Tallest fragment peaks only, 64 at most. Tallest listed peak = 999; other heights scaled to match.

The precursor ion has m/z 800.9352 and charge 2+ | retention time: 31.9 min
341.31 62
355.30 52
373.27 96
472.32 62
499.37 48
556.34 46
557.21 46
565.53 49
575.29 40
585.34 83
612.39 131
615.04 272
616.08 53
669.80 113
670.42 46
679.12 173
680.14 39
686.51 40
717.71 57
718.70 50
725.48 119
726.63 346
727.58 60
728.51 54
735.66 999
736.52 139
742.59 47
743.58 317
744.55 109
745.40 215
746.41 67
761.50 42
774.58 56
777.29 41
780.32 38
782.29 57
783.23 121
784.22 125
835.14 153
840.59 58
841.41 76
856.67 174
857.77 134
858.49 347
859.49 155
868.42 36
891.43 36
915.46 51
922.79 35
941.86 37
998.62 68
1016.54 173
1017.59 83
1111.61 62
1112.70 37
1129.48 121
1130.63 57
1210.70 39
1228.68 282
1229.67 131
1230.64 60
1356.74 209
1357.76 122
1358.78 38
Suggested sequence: QEGMEGLLGTLVQLL, very high
Calculated monoisotopic mass: 1599.8542 Da; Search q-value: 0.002; Protein: Catenin beta-1 (CTNNB1, P35222); Location: 395-409; Organism: Homo sapiens; Cleavage: one end was not made by the enzyme
Annotation: y3 +QLL at 373.27, y4 +V at 472.32, y5 +L at 585.34, y6 +T at 686.51, y7 +G at 743.58, y8 +L at 856.67, b5 at 575.29, b7 +GL at 745.40, b8 +L at 858.49, b9 +G at 915.46, b10 +T at 1016.54, b11 +L at 1129.48, b12 +V at 1228.68, b13 +Q at 1356.74, y3-18 at 355.30, y7-18 at 725.48, b5-18 at 557.21, b8-18 at 840.59, b8-17 at 841.41, b10-18 at 998.62, b11-18 at 1111.61, b12-18 at 1210.70, y7 13C at 744.55, b7 13C at 746.41, b8 13C at 859.49, b10 13C at 1017.59, b11 13C at 1130.63, b12 13C at 1229.67, b13 13C at 1357.76

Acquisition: Derived from Homo sapiens. The sample: strain: HEK293T; material: cells, streptavidin pull-down of biotinylated proteins; genotype: BioID-CTNNB1 fusion, transient; treatment: biotin; dose: 50 µM biotin; time: 18 h biotin labelling; medium: DMEM with 10% fetal bovine serum. Digestion was done with trypsin. Mass spectrometer: LTQ Orbitrap Velos. Fragmentation method: CID. Fragment tolerance: 0.5 m/z.